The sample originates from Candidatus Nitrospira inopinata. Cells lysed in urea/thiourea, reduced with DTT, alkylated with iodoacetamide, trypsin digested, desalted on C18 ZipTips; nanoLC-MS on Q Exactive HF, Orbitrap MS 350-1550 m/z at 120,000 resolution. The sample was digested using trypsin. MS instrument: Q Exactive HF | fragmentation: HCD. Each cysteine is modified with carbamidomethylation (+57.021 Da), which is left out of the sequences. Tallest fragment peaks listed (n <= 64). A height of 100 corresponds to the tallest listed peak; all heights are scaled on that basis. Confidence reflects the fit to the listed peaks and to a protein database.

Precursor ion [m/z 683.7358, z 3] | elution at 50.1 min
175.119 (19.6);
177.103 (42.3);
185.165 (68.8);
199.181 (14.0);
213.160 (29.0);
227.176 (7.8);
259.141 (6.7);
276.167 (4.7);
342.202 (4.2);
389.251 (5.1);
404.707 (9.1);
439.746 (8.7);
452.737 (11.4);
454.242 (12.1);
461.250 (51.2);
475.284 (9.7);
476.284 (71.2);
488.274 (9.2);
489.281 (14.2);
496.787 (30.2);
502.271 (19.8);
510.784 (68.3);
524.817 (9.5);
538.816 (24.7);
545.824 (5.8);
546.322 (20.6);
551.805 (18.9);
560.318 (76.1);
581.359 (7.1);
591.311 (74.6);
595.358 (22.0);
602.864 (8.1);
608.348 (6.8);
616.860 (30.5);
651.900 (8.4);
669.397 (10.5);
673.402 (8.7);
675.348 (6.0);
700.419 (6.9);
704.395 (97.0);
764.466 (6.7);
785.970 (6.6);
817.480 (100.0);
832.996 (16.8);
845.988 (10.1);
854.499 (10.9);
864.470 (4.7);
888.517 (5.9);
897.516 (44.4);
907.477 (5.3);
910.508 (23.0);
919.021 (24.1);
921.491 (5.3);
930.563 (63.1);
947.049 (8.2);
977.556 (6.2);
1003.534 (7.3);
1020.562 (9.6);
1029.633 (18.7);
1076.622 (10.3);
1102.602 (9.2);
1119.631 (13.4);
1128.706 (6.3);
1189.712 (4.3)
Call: LVEHK(+43.01)RDVVILLDSITR, probability 85%; or anything else, probability 15%
Modified residues: carbamylation on K5
Molecular formula: C90H157N27O27
Calculated monoisotopic mass: 2048.1742 Da
Intensity explained: 73%
Cleavages seen: 14 of 16
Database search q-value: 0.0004
Protein: Transcription termination factor Rho (rho, A0A0S4KMY4)
Position in protein: 258-274
Protein's organism: Candidatus Nitrospira
Observed mass: 2048.186 Da
Order taken from the database: L1-V2, R6-D7
Peak annotations: y1 = 175.119 | a2 = 185.165 | internal IL-CO = 199.181 | b2 = 213.160 | internal IL = 227.176 | y2-NH3 = 259.141 | y2 = 276.167 | b3 = 342.202 | y3 = 389.251 | b7-NH3 2+ = 452.737 | b7 2+ = 461.250 | y4 = 476.284 | b8-NH3 2+ = 502.271 | b8 2+ = 510.784 | b9-NH3 2+ = 551.805 | b9 2+ = 560.318 | y5 = 591.311 | b10-NH3 2+ = 608.348 | b10 2+ = 616.860 | b11 2+ = 673.402 | y12 2+ = 700.419 | y6 = 704.395 | y13 2+ = 785.970 | y7 = 817.480 | y14-NH3 2+ = 845.988 | y14 2+ = 854.499 | y15-NH3 2+ = 910.508 | y15 2+ = 919.021 | b7 = 921.491 | y8 = 930.563 | b8-NH3 = 1003.534 | b8 = 1020.562 | y9 = 1029.633 | b9-NH3 = 1102.602 | b9 = 1119.631 | y10 = 1128.706